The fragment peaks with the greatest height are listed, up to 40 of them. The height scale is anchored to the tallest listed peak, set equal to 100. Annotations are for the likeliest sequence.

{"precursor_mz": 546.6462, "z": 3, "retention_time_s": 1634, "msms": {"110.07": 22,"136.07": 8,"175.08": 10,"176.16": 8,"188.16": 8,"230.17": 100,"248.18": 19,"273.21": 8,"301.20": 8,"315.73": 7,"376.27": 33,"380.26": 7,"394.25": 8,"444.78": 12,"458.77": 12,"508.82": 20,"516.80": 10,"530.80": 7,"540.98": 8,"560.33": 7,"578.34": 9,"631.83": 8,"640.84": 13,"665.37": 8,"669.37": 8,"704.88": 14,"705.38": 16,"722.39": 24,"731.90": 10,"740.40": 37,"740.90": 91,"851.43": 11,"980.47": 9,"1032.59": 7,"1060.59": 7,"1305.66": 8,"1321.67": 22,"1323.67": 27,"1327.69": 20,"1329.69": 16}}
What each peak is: tag ion (230.17) | y1 (376.27) | y4 (722.39) | b4++ (458.77) | y5 (851.43) | y6 (980.47) | y2 (578.34) | y3 (665.37) | y7++ (669.37) | b7++ (631.83) | a1 (273.21) | b1 (301.20) | b3++ (394.25) | y2-H2O (560.33) | b6++ (530.80) | b6 (1060.59) | a6 (1032.59)
Peptide call: (tmt)-AK(tmt)EEGSW(ox)K(tmt) (0.90)
Mods: a TMT 6/10/11-plex tag on the N-terminus, a TMT 6/10/11-plex tag on K2, oxidation on W7 and a TMT 6/10/11-plex tag on K8
Molecular formula: C65[13C]12H123N14[15N]3O21
Theoretical neutral mass: 1636.9393 Da
Bond coverage: 7 of 7
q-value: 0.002
Source protein: Sodium/potassium-transporting ATPase subunit beta-1 (Atp1b1, P14094)
Position in protein: 6-13
Residues the ladder does not order: none

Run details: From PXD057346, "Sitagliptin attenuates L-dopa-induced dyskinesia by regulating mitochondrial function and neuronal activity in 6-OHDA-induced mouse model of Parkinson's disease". Source species: Mus musculus. Experimental condition: run type: fraction series; material: striatum; mixed conditions: vehicle + L-dopa and sitagliptin + L-dopa; fraction: fraction 01. Protease used: trypsin. Measured on Orbitrap Exploris 240 (HCD).